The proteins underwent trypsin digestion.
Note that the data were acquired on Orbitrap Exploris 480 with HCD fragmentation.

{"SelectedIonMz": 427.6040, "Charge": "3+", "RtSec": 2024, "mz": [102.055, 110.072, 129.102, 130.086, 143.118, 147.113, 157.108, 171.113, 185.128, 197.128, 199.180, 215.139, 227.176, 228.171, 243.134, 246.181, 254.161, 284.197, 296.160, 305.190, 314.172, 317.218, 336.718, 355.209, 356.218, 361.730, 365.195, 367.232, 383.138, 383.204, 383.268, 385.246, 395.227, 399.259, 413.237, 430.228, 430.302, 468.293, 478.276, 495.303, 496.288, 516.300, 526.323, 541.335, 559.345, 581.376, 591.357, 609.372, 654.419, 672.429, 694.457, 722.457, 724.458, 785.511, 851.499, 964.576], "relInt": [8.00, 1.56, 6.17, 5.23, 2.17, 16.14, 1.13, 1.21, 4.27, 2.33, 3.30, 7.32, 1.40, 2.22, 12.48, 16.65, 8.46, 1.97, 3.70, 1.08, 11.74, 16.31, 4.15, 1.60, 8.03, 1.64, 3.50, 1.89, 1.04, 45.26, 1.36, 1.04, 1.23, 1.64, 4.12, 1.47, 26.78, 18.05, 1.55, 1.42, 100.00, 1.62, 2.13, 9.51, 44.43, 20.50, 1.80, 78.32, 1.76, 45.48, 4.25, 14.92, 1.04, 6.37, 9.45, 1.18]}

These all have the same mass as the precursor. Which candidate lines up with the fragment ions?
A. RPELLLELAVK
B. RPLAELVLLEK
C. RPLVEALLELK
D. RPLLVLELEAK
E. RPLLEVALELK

Answer: A
Matched b and y ions by option: 17 for A, 2 for B, 2 for C, 2 for D and 6 for E.

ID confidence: confident
Ion assignments:
- Imm-E, 102.055
- y1-H2O, 129.102
- y1-NH3, 130.086
- int AV-CO, 143.118
- y1, 147.113
- int AV, 171.113
- int LA, 185.128
- int LL-CO, 199.180
- int EL-CO, 215.139
- int LL, 227.176
- y2-H2O, 228.171
- int EL, 243.134
- y2, 246.181
- b2, 254.161
- int LAV, 284.197
- int ELA-H2O, 296.160
- b5(2+), 305.190
- int ELA, 314.172
- y3, 317.218
- y6(2+), 336.718
- a3, 355.209
- int ELL, 356.218
- b6(2+), 361.730
- b3-H2O, 365.195
- b3, 383.204
- int ELAV, 413.237
- y4, 430.302
- a4, 468.293
- b4-H2O, 478.276
- b4, 496.288
- y5-H2O, 541.335
- y5, 559.345
- a5, 581.376
- b5-H2O, 591.357
- b5, 609.372
- y6-H2O, 654.419
- y6, 672.429
- a6, 694.457
- b6, 722.457
- y7, 785.511
- b7, 851.499
- b8, 964.576